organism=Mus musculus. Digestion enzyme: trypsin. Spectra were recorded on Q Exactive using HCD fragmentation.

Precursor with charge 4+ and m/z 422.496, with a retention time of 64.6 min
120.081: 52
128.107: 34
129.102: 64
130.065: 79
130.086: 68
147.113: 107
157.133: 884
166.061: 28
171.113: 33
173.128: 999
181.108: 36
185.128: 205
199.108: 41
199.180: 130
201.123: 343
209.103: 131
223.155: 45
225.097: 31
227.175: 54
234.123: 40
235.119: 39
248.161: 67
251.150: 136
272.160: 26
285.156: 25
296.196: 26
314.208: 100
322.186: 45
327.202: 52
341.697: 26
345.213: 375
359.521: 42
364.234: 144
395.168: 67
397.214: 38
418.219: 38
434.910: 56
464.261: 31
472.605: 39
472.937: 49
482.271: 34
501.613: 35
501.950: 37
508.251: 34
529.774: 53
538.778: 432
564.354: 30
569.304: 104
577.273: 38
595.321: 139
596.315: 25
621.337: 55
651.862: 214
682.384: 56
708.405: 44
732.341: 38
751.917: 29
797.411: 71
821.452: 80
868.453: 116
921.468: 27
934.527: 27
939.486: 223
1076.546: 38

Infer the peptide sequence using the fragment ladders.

The precursor at m/z 422.496, charge 4+, has a neutral mass of 1685.955 Da.

y-ion ladder, read starting at the C-terminus, from H2O plus a proton (19.018):
y1 147.113: +128.095 = K
y2 248.161: +101.048 = T
y3 345.213: +97.052 = P
y4 482.271: +137.058 = H
y5 569.304: +87.033 = S
y6 682.384: +113.080 = L/I
y7 797.411: +115.027 = D
y8 868.453: +71.042 = A
y9 939.486: +71.033 = A
y10 1076.546: +137.060 = H
Last y ion to MH+: 610.42 = a gap, left open

b-ion series, N-terminus onward, starting at 1.007 (a proton):
b2 185.128: +184.121 = a gap consistent with A + L/I
b3 272.160: +87.032 = S

Joining the ladders at b 272.160 and y 1076.546: 339.26 = a gap, left open

From these steps alone: [184.121]S[339.26]HAADLSHPTK. Any L could be I.

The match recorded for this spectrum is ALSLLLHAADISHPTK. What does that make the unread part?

184.121: AL, 184.121 by calculation
339.26: LLL, 339.252 by calculation
The peptide's calculated mass is 1685.946 Da.

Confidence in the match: 0.99
Fragment matches:
  147.113 y1
  248.161 y2
  345.213 y3
  482.271 y4
  569.304 y5
  285.156 y5^2+
  682.384 y6
  341.697 y6^2+
  797.411 y7
  868.453 y8
  939.486 y9
  1076.546 y10
  538.778 y10^2+
  359.521 y10^3+
  595.321 y11^2+
  397.214 y11^3+
  651.862 y12^2+
  434.910 y12^3+
  708.405 y13^2+
  472.605 y13^3+
  751.917 y14^2+
  501.613 y14^3+
  185.128 b2
  272.160 b3
  129.102 y1-H2O
  130.086 y1-NH3
  327.202 y3-H2O
  464.261 y4-H2O
  921.468 y9-H2O
  529.774 y10-H2O^2+
  157.133 a2
  171.113 internal PT-CO
  173.128 internal LS-CO
  181.108 internal HA-CO
  199.108 internal PT
  199.180 internal LL-CO
  201.123 internal LS
  209.103 internal HA
  223.155 internal LH-CO
  225.097 internal SH
  227.175 internal LL
  235.119 internal HP
  251.150 internal LH
  296.196 internal LSL-H2O
  314.208 internal LSL
  322.186 internal LHA
  364.234 internal LLH
  395.168 internal HAAD
  472.937 y13^3+ M+1
  501.950 y14^3+ M+1